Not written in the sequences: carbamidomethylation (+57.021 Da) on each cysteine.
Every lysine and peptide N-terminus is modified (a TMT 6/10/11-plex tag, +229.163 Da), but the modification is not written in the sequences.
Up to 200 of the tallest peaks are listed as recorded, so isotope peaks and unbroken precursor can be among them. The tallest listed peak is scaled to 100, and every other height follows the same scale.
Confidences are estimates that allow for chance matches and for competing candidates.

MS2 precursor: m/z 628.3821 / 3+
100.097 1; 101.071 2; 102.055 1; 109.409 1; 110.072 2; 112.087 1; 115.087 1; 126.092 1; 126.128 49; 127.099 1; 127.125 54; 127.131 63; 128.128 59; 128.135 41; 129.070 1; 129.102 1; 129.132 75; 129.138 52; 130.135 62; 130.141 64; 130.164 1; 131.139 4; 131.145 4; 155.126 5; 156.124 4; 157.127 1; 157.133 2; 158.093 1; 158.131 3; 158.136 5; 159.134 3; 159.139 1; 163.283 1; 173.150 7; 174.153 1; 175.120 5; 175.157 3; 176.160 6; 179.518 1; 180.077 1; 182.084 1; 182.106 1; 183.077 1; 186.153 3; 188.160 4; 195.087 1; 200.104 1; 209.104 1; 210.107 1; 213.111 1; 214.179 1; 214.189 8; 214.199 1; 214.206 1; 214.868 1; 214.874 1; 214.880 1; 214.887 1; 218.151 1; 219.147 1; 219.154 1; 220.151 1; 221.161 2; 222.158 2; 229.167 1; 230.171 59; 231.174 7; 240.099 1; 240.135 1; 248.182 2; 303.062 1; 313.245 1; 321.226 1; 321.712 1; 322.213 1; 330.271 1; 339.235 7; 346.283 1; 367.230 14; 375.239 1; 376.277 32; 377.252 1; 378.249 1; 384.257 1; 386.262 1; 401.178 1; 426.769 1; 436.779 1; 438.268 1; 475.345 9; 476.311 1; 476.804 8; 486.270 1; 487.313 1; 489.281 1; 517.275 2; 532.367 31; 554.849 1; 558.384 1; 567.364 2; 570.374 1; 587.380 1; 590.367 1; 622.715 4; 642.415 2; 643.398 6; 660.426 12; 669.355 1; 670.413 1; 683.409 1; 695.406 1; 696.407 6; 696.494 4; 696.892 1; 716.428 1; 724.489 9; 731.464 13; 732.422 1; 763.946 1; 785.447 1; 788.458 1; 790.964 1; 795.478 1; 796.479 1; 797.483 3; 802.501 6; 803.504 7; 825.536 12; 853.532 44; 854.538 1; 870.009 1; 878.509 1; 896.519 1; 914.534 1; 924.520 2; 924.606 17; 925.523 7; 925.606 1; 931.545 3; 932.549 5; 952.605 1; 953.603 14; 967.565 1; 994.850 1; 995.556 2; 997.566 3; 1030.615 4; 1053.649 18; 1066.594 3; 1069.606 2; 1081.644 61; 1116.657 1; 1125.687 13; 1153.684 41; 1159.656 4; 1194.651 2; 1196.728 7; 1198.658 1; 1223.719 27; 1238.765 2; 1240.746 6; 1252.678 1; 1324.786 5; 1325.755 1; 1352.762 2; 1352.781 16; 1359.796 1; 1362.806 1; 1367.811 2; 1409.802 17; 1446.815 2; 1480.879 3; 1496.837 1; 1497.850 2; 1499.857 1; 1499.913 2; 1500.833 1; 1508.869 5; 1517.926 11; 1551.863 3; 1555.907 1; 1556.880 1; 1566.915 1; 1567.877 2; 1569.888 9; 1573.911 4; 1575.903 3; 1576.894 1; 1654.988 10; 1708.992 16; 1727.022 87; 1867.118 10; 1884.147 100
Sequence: HKEVEAAQGVK
Chance of being right: 0.99
Other contenders: n/a
Modified residues: only the fixed ones | Calculated monoisotopic mass: 1882.1245 Da | Bonds covered: 10 of 10 | From protein: Eukaryotic translation initiation factor 5B (EIF5B, O60841) | Location: 922-932 | Taxon: Homo sapiens | Residues whose order the peaks leave open: none
Assigned peaks: 101.07 [imm(Q)], 102.06 [imm(E)], 110.07 [imm(H)], 126.13 [reporter ion], 127.13 [reporter ion], 127.13 [reporter ion], 128.13 [reporter ion], 128.14 [reporter ion], 129.13 [reporter ion], 129.14 [reporter ion], 130.14 [reporter ion], 130.14 [reporter ion], 131.14 [reporter ion], 131.15 [reporter ion], 230.17 [whole tag], 231.17 [whole tag 13C], 339.24 [a1], 367.23 [b1], 376.28 [y1], 475.35 [y2], 476.80 [b4^2], 532.37 [y3], 622.72 [precursor-NH3^3], 642.42 [y4-H2O], 643.40 [y4-NH3], 660.43 [y4], 696.49 [a2], 724.49 [b2], 731.46 [y5], 802.50 [y6], 825.54 [a3], 853.53 [b3], 854.54 [b3 13C], 924.61 [a4], 925.61 [a4 13C], 931.55 [y7], 952.61 [b4], 1030.62 [y8], 1053.65 [a5], 1081.64 [b5], 1159.66 [y9], 1223.72 [b7]

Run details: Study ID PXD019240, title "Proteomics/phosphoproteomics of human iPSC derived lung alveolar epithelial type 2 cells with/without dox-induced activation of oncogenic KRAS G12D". The biological source of the sample is Homo sapiens. Recorded for this sample: strain: iPSC line with NKX2-1 GFP and SFTPC tdTomato reporters; material: iPSC-derived alveolar epithelial type 2 cells; genotype: doxycycline-inducible KRAS G12D in AAVS1; extract: whole proteome; tmt mix: doxycycline vs vehicle. The proteins underwent trypsin digestion. Instrument for these spectra: Q Exactive HF-X. Multiply charged fragments may be listed at their singly charged m/z, since the data were charge-deconvoluted.